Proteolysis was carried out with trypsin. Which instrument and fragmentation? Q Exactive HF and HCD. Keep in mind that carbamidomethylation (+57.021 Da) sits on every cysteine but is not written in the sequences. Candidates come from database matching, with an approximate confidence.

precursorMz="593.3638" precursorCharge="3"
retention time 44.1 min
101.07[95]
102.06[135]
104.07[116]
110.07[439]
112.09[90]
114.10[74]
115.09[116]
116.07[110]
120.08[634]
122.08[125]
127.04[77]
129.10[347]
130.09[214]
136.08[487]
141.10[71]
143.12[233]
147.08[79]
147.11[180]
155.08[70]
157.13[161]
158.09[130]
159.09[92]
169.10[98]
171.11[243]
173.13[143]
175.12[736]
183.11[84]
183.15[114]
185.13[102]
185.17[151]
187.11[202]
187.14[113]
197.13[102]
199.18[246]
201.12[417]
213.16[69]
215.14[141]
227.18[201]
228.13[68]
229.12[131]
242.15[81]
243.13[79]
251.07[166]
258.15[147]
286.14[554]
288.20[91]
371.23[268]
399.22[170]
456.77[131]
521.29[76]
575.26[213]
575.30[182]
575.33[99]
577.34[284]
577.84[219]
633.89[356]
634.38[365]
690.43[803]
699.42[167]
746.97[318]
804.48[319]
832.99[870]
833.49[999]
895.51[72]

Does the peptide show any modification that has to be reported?
Modifications to report: none.

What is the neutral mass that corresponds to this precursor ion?
The calculation (m/z − 1.00728) × 3 returns 1777.070 Da.

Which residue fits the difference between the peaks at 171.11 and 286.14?
gap=115.03; residue=aspartate (D); residue mass=115.03

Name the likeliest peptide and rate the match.
IGDILLLQGRPSQVIR - confident

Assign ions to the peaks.
immonium Q: 101.07
immonium R-NH3: 112.09
a2: 143.12
y1-NH3: 158.09
b2: 171.11
y1: 175.12
a3: 258.15
b3: 286.14
y2: 288.20
a4: 371.23
b4: 399.22
y8++: 456.77
y10++: 577.34
y11++: 633.89
y12++: 690.43
y6: 699.42
y13++: 746.97
y14++: 804.48
y15++: 832.99
y15++ isotope: 833.49
y8-NH3: 895.51

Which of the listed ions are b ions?
b2, b3 and b4.

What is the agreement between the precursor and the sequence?
The expected m/z is 593.3597, making the error +6.8 ppm.

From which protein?
Predicted protein (F2DTW2, Hordeum vulgare), residues 84 to 99.